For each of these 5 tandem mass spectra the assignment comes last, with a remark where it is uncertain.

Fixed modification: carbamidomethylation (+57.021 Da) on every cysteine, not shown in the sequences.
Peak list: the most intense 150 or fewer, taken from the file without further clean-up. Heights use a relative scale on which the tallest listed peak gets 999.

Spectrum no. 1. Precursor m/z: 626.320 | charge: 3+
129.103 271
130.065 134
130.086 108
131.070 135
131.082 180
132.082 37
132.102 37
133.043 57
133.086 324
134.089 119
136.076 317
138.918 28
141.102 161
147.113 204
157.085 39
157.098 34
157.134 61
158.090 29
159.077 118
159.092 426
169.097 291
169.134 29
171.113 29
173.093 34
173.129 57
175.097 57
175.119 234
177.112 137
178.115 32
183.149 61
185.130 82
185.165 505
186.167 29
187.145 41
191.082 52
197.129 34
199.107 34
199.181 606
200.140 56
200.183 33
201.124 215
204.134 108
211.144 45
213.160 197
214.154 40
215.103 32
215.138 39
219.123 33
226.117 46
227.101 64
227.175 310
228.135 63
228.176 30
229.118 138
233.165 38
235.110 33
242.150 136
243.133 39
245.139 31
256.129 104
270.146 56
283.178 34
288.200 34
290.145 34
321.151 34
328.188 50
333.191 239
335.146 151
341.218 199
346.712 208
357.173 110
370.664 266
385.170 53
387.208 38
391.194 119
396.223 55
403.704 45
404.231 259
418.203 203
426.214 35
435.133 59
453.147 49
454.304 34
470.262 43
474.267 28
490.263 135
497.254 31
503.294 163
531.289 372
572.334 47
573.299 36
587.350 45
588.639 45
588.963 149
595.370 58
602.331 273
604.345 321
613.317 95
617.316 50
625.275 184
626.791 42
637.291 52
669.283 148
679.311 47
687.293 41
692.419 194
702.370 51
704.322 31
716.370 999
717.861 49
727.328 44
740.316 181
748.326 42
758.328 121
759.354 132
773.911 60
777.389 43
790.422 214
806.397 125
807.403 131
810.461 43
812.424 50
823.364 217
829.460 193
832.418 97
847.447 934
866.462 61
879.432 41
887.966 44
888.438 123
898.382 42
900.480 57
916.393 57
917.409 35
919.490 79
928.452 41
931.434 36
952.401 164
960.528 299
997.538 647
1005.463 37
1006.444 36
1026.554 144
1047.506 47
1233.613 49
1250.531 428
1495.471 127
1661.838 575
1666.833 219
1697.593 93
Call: VLQILDQLEGEM(+15.99)VSER picked at isotope +2 (prob. 60%); or VLQILDQ(+0.98)LEGEM(+15.99)VSER picked at isotope +1 (prob. 30%)
Fragment matches for the leading candidate: 185.17 a2, 175.12 y1, 823.36 y7, 341.22 b3, 213.16 b2, 952.40 y8, 490.26 y4, 759.35 y13-NH3²⁺, 888.44 y15²⁺, 391.19 y3, 637.29 y5, 810.46 b7, 748.33 y6-H2O, 879.43 y15-H2O²⁺, 573.30 y5-CH4SO, 454.30 b4, 158.09 y1-NH3, 186.17 a2 M+1

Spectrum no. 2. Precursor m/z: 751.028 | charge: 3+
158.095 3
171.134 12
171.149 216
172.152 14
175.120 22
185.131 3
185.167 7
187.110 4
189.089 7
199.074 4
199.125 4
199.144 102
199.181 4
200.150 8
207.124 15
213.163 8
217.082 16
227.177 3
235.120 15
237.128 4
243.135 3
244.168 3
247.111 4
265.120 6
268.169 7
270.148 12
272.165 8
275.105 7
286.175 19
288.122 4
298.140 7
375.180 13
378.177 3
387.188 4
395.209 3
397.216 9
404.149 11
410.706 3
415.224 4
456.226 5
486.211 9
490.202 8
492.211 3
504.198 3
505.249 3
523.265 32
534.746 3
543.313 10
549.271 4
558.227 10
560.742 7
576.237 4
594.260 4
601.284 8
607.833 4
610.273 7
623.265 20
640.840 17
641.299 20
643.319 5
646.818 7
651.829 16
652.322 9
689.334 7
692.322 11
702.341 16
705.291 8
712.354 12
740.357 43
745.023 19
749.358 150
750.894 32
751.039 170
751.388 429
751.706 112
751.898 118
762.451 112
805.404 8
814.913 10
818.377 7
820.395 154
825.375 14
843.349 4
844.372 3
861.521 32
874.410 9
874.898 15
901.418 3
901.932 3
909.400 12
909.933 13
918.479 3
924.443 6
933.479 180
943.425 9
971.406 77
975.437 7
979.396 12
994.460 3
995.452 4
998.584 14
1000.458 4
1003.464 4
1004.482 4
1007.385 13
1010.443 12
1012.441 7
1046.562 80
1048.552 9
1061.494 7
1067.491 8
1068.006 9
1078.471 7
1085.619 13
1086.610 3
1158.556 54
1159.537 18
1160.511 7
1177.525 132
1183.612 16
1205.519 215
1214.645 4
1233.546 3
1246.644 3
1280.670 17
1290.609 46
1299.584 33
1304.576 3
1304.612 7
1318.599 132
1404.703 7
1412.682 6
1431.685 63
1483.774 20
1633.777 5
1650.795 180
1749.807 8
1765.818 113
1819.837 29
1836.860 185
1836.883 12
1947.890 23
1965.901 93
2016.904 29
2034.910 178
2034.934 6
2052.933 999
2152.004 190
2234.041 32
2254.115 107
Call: VVSEADGYQPHLIAPEQGYR, carrying a sodium ion in place of a proton (+21.982 Da) at an undetermined site (prob. 90%)
Fragment matches: 2052.93 y18, 171.15 a2, 1205.52 b11, 2152.00 y19, 1836.86 y16, 933.48 y8, 2034.91 y18-H2O, 820.40 y7, 749.36 y6, 1177.53 a11, 1318.60 b12, 1765.82 y15, 199.14 b2, 1965.90 y17, 1046.56 y9, 971.41 b9, 1431.69 b13, 1290.61 a12, 523.27 y4, 1819.84 y16-NH3, 1947.89 y17-H2O, 175.12 y1, 623.27 b6, 745.02 p-H2O³⁺, 286.18 b3, 640.84 y11²⁺, 1280.67 y11, 217.08 internal SE, 1183.61 y10, 207.12 internal PH-CO, 235.12 internal PH, 874.90 y15-NH3²⁺, 172.15 a2 M+1, 909.93 y16-H2O²⁺, 375.18 y6²⁺, 814.91 y14²⁺, 874.41 y15-H2O²⁺, 1067.49 y19-H2O²⁺, 268.17 b3-H2O, 298.14 internal APE, 199.18 internal LI-CO, 843.35 b8, 594.26 b11-H2O²⁺, 387.19 internal VSEA, 227.18 internal LI, 378.18 y3-NH3, 505.25 y4-H2O, 158.10 y1-NH3

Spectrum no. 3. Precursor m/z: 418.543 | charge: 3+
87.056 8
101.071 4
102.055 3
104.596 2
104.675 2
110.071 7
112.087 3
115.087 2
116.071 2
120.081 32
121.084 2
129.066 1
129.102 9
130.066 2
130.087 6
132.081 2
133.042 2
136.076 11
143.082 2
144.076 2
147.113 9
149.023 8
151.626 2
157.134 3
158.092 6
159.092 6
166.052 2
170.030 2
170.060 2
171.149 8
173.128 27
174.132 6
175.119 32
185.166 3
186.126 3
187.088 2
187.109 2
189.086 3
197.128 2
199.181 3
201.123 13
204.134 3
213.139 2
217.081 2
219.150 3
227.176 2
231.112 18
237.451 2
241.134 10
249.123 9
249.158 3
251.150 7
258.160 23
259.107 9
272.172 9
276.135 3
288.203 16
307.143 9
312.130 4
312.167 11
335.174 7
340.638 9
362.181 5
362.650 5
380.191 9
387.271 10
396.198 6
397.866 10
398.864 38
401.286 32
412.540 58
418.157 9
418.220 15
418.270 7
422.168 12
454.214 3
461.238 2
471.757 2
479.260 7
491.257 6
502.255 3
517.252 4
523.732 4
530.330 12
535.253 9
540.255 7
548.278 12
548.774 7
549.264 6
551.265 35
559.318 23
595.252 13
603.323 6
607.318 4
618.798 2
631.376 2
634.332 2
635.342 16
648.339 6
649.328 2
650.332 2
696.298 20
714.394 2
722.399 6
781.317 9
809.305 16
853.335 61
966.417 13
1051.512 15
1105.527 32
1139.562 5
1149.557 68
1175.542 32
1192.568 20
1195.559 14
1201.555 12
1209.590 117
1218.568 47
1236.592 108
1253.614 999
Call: unidentified

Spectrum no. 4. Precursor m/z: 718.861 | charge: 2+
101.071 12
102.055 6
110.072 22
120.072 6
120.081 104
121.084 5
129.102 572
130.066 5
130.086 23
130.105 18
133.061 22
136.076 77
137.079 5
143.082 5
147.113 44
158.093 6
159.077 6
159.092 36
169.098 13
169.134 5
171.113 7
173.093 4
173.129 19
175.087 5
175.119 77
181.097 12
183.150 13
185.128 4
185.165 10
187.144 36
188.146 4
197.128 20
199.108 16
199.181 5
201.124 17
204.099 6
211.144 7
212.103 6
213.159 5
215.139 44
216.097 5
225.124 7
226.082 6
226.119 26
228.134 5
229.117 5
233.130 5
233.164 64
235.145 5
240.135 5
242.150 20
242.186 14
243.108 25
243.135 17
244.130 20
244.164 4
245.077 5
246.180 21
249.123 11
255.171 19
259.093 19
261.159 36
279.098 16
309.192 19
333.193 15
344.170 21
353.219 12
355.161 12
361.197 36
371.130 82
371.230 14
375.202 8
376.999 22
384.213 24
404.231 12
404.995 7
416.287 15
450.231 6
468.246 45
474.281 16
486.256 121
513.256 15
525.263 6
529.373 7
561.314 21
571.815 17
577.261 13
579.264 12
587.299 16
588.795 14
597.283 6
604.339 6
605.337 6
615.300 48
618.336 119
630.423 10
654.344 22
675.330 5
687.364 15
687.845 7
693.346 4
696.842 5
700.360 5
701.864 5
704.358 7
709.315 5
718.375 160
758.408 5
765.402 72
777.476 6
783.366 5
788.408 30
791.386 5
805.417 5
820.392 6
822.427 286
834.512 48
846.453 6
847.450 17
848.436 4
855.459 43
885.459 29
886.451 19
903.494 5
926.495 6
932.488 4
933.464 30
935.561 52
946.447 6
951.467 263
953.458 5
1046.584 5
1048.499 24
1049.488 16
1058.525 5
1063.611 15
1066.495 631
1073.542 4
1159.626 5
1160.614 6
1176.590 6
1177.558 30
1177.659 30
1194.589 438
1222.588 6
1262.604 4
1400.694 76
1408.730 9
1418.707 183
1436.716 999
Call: no reliable match

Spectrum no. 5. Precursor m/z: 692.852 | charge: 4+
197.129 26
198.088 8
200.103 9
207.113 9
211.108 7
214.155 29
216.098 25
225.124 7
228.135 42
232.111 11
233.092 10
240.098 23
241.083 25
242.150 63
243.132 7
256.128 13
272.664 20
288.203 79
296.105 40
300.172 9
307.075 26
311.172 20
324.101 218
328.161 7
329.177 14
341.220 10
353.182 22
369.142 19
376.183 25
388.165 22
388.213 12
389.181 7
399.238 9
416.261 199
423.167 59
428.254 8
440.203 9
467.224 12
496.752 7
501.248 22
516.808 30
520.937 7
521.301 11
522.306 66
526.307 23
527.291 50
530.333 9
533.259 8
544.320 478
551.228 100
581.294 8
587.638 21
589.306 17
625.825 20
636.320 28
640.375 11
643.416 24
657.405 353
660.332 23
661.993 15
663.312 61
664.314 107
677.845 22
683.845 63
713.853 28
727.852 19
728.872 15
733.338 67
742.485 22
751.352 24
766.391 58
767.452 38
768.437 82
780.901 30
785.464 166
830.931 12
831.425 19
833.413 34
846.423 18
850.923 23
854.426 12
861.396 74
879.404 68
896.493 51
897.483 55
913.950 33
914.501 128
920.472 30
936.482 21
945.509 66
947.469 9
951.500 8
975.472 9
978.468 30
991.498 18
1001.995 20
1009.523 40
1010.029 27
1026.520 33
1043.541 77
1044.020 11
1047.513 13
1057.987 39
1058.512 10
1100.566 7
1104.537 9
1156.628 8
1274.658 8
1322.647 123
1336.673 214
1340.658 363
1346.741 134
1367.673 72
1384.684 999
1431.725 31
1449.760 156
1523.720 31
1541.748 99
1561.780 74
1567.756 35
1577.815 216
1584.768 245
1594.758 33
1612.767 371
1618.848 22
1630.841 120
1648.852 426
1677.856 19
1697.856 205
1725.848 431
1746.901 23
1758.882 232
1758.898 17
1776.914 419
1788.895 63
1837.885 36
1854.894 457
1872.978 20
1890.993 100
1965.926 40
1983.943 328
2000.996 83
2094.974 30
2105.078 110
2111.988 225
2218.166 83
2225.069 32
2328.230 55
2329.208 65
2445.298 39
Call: unassigned

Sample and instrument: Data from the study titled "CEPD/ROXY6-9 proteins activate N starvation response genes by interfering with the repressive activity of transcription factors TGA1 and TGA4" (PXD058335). The sample was taken from Arabidopsis thaliana. enzyme=trypsin. What were the spectra measured on? Q Exactive HF. Charge deconvolution was applied to those fragments whose charge was readable.